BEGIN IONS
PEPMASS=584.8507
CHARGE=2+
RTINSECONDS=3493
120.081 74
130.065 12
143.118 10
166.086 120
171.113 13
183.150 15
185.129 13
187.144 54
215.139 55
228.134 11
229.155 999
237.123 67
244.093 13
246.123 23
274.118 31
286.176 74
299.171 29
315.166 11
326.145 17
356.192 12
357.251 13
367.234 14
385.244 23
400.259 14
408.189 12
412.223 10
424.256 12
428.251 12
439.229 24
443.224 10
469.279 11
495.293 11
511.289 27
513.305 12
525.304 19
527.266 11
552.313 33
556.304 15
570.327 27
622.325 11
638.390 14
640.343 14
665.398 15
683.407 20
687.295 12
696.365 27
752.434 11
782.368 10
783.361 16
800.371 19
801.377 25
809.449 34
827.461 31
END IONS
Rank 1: TLAVQGISGLPL (firm)
Elemental formula: C53H93N13O16 | Share of listed intensity explained: 69% | Protein: Pre-rRNA-processing protein TSR1 homolog (TSR1, Q2NL82) | Location: 186-197
Peaks accounted for:
ion	m/z
y2	229.155
b2	215.139
b3	286.176
b4	385.244
b5	513.305
b6	570.327
b7	683.407
b9	827.461
y7-H2O	638.390
b4-H2O	367.234
b5-H2O	495.293
b6-H2O	552.313
b7-H2O	665.398
b8-H2O	752.434
b9-H2O	809.449
a2	187.144
a4	357.251
AV-CO internal	143.118
AV internal	171.113
LA internal	185.129
VQ internal	228.134
AVQ internal	299.171
GISG internal	315.166
AVQG internal	356.192

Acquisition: This one is from Homo sapiens. Sample conditions: strain: HEK 293T; extract: chymotrypsin digest. The protease here was chymotrypsin. MS/MS on Q Exactive, fragmentation by HCD.